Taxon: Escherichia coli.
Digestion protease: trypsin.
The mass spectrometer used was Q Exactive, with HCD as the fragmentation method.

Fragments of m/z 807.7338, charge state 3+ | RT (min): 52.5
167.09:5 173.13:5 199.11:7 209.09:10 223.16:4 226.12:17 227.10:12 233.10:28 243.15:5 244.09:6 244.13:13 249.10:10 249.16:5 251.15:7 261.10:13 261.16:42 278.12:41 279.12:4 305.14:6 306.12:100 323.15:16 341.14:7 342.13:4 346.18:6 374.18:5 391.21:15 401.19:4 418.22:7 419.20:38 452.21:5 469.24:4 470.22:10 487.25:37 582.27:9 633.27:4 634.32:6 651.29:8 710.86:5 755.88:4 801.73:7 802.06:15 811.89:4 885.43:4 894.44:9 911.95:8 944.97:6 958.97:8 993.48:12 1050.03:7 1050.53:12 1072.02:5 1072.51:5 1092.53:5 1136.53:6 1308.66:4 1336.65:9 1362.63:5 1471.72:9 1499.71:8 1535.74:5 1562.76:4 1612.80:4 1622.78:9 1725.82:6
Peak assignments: y2+ +NK (261.16), y4+ +PE (487.25), y4++ (244.13), y5+ +F (634.32), y7+ +PY (894.44), y8+ +R (1050.53), y11++ +EQL (710.86), y12+ +D (1535.74), y13+ +S (1622.78), y13++ (811.89), y15++ +SI (911.95), y16++ +Y (993.48), y17++ +L (1050.03), b2+ +QH(cam) (323.15), y2-H2O+ (243.15), y4-H2O+ (469.24), y4-NH3+ (470.22), b2-H2O+ (305.14), b2-NH3+ (306.12), b3-H2O+ (418.22), b3-NH3+ (419.20), b4-NH3+ (582.27), b6-H2O++ (391.21), b14-H2O++ (885.43), b15-H2O++ (958.97), b17-H2O++ (1072.02), b17-NH3++ (1072.51), p-H2O+++ (801.73), p-NH3+++ (802.06), internal PE-CO (199.11), internal PE-H2O (209.09), internal PE (227.10), internal EN (244.09), internal PEN (341.14)
Suggested sequence: QH(cam)LYSISDEQLRPYFPENK
Confidence: fair